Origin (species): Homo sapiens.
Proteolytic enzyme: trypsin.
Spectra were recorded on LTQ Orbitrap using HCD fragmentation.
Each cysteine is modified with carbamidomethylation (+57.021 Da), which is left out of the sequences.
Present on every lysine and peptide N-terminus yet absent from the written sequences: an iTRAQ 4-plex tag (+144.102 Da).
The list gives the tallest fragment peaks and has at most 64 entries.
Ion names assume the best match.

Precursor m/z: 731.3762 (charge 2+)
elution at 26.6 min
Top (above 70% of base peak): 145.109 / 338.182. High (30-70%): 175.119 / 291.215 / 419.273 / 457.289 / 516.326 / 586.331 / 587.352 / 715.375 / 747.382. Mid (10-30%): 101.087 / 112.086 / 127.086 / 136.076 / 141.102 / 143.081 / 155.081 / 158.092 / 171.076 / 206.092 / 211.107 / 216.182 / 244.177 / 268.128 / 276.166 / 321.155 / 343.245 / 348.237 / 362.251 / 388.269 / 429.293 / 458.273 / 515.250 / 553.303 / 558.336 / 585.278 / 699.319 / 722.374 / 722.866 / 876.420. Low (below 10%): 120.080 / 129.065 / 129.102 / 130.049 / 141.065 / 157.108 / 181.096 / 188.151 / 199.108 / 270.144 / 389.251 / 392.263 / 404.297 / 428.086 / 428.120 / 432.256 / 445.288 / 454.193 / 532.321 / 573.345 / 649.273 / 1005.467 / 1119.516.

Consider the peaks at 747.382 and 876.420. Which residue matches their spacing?
Observed difference: 129.038. Matching residue: glutamate (E). Residue mass: 129.043.

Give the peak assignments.
mz,ion
112.086,imm(R-NH3)
145.109,tag ion
157.108,y1-H2O
158.092,y1-NH3
175.119,y1
216.182,a1
244.177,b1
276.166,y2
343.245,b2
389.251,y3
429.293,a3
457.289,b3
558.336,a4
586.331,b4
587.352,y5
715.375,b5
722.374,p-H2O++
722.866,p-NH3++
747.382,y6
876.420,y7
1005.467,y8
1119.516,y9

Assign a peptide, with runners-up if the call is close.
VVNEECPTITR
Certainty: 0.99